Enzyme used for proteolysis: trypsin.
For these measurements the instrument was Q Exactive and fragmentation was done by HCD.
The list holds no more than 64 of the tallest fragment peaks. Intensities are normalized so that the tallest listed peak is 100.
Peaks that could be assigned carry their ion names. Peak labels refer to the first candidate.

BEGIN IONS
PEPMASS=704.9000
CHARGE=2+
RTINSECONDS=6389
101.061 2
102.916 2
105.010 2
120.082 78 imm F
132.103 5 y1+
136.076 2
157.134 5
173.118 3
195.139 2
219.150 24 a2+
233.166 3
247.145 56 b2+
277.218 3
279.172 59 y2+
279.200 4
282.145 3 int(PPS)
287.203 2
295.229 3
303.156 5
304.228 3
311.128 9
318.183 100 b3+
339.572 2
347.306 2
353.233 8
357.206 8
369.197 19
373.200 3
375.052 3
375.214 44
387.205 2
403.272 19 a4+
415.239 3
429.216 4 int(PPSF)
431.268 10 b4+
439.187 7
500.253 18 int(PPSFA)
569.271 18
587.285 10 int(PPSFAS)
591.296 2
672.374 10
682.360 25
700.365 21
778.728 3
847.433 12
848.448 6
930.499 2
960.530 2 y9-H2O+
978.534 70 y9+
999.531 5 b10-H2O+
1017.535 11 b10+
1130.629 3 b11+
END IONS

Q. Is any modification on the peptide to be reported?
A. No modifications to list.

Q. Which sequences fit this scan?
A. VFAIPPSFASIFL (prob. 0.99)

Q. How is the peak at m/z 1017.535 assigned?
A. The ion at m/z 1017.535 is b10+, corresponding to the first 10 residues (VFAIPPSFAS), charge 1+.

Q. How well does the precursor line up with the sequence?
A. From the calculated m/z, 704.8974, an error of +3.7 ppm follows.

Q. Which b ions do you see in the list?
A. b2, b3, b4, b10 and b11.

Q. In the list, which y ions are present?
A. y1, y2 and y9.